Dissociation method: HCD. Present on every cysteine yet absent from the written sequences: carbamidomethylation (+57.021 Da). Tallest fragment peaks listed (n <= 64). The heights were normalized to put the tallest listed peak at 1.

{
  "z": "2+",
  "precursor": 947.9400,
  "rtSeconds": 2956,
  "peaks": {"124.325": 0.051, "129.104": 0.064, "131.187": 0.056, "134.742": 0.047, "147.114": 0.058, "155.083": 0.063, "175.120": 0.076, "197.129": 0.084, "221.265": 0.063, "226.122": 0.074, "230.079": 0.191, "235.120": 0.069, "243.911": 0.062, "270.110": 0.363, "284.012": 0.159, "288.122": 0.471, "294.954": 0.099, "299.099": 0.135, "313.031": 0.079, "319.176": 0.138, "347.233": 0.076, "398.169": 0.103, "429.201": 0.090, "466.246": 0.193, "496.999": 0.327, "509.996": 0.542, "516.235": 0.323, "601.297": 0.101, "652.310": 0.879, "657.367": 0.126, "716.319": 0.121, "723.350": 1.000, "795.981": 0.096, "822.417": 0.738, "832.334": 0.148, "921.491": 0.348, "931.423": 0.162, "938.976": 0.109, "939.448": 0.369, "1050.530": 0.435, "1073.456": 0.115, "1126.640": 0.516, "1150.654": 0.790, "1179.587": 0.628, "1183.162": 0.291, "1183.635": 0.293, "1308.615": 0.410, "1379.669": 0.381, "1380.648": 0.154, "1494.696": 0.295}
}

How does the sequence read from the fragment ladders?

In neutral form, the 2+ precursor at m/z 947.9400 has a mass of 1893.865 Da.

y series read C-terminus first; origin at water plus a proton (19.018):
y1 175.120: +156.102 = R
y3 319.176: +144.056 = possibly G + S (order not shown)
y4 466.246: +147.070 = F
y ion 652.310: +186.064 = possibly W, or A + D, or E + G (order not shown)
y ion 723.350: +71.040 = A
y ion 822.417: +99.067 = V
y ion 921.491: +99.074 = V
y ion 1050.530: +129.039 = E
y ion 1179.587: +129.057 = E
y ion 1308.615: +129.028 = E
y ion 1379.669: +71.054 = A
y ion 1494.696: +115.027 = D
Gap between the last y ion and the whole peptide (MH+): 400.18 = a gap, left open

From the N-terminus, the b series, with one proton (1.007) as its origin:
b ion 288.122: +287.115 = possibly T + W (order not shown)
b ion 516.235: +228.113 = possibly D + L/I, or E + V, or M + P (order not shown)
b ion 716.319: +200.084 = possibly A + E (order not shown)

b 288.122 plus y 1494.696 differs from the neutral mass plus two protons by 113.06 = L/I

Putting the steps together: [287.115]LDAEEEVVA[186.064]F[144.056]R. This is not a full sequence. Each L may be isoleucine.

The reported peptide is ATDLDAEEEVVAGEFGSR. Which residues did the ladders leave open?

Gap 287.115 -> ATD (287.112)
Gap 186.064 -> GE (186.064)
Gap 144.056 -> GS (144.053)
Peptide mass: 1893.859 Da (calculated).

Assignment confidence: confident
Ion assignments:
175.120 → y1
319.176 → y3
466.246 → y4
652.310 → y6
723.350 → y7
822.417 → y8
921.491 → y9
1050.530 → y10
1179.587 → y11
1308.615 → y12
1379.669 → y13
1494.696 → y14
288.122 → b3
516.235 → b5
716.319 → b7
155.083 → b2-18
270.110 → b3-18
429.201 → int(LDAE)